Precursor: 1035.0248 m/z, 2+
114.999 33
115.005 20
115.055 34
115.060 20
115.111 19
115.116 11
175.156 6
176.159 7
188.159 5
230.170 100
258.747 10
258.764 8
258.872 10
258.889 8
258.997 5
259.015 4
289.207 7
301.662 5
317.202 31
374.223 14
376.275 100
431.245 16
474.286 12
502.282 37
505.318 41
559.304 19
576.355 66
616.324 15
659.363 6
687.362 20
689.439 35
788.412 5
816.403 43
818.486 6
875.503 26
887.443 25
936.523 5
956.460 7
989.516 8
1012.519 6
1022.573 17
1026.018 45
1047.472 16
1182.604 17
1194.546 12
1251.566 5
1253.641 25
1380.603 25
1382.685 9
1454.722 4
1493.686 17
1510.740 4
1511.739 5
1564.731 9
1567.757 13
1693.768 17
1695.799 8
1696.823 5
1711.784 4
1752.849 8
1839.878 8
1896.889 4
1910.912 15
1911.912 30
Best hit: (tmt)-SGGAGGAEAC(cam)FGEIAEK(tmt)
Certainty: near certain
Mods: a TMT 6/10/11-plex tag on the N-terminus, carbamidomethylation on C10 and a TMT 6/10/11-plex tag on K17
Chemical formula: C82[13C]8H143N21[15N]2O30S
Calculated mass: 2068.0301 Da
Share of listed intensity explained: 74%
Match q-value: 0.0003
Protein: Uncharacterized protein (DQK91_10590, A0A6P1ZGX4)
Location: 11-27
Organism: Oceanidesulfovibrio marinus
Cleavage: one end was not made by the enzyme
Order not shown by the fragments: none
Explained peaks: y1+ (376.275) | y2+ (505.318) | y3+ (576.355) | y4+ (689.439) | y5+ (818.486) | y6+ (875.503) | y7+ (1022.573) | y8+ (1182.604) | y9+ (1253.641) | y10+ (1382.685) | y12+ (1510.740) | y13+ (1567.757) | y16+ (1752.849) | b1+ (317.202) | b2+ (374.223) | b3+ (431.245) | b4+ (502.282) | b5+ (559.304) | b6+ (616.324) | b7+ (687.362) | b8+ (816.403) | b9+ (887.443) | b10+ (1047.472) | b11+ (1194.546) | b12+ (1251.566) | b13+ (1380.603) | b14+ (1493.686) | b15+ (1564.731) | b16+ (1693.768) | a1+ (289.207) | a4+ (474.286) | a7+ (659.363) | a8+ (788.412) | p-H2O++ (1026.018) | intact tag (230.170) | y12+ iso1 (1511.739)

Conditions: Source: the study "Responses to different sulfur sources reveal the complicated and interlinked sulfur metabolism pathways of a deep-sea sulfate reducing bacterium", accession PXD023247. The origin of the sample is Oceanidesulfovibrio marinus. Sample conditions: run type: fraction series; strain: CS1; material: cells. The digesting enzyme was trypsin. Spectra were recorded on Q Exactive Plus using HCD fragmentation.